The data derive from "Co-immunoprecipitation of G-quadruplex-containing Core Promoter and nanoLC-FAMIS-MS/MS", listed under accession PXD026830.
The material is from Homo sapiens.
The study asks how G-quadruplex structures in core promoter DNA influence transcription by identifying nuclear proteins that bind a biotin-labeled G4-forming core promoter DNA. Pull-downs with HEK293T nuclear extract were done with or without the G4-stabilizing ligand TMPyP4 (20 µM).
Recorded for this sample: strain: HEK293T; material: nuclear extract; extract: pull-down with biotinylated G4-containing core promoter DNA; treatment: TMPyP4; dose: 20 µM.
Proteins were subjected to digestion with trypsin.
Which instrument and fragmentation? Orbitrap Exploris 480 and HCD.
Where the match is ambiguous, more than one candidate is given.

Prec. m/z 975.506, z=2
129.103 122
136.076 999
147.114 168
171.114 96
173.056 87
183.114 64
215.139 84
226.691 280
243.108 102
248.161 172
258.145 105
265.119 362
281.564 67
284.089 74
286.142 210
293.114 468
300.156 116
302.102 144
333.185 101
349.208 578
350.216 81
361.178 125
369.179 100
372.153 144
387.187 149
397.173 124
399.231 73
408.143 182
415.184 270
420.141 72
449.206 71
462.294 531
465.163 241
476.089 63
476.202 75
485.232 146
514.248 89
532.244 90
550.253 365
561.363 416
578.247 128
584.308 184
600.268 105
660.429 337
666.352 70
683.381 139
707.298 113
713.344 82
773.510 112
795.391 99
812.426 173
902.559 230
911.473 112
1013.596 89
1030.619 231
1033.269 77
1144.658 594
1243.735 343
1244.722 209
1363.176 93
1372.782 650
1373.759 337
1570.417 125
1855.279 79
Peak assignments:
mz,ion
129.103,y1-H2O
136.076,immonium Y
147.114,y1
171.114,int(GI)
173.056,int(DG)
215.139,int(IT)
243.108,int(NQ)
248.161,y2
265.119,a2
284.089,int(EDG-H2O)
286.142,int(DGI)
293.114,b2
300.156,int(GIE)
302.102,int(EDG)
349.208,y3
372.153,int(NQE)
408.143,b3
415.184,int(EDGI)
462.294,y4
465.163,b4
550.253,a5
561.363,y5
578.247,b5
660.429,y6
707.298,b6
773.510,y7
902.559,y8
1013.596,y9-NH3
1030.619,y9
1144.658,y10
1243.735,y11
1372.782,y12
Matches:
  YEDGIEVNQEIVVITTK [firm]
PTMs: none
Molecular formula: C86H140N20O31
Monoisotopic mass: 1948.9993 Da
Matched intensity: 70%
Bonds covered: 15 of 16
Source protein: H/ACA ribonucleoprotein complex subunit DKC1 (DKC1, O60832)
Taxon: Homo sapiens
Residues whose order the peaks leave open: Y1-E2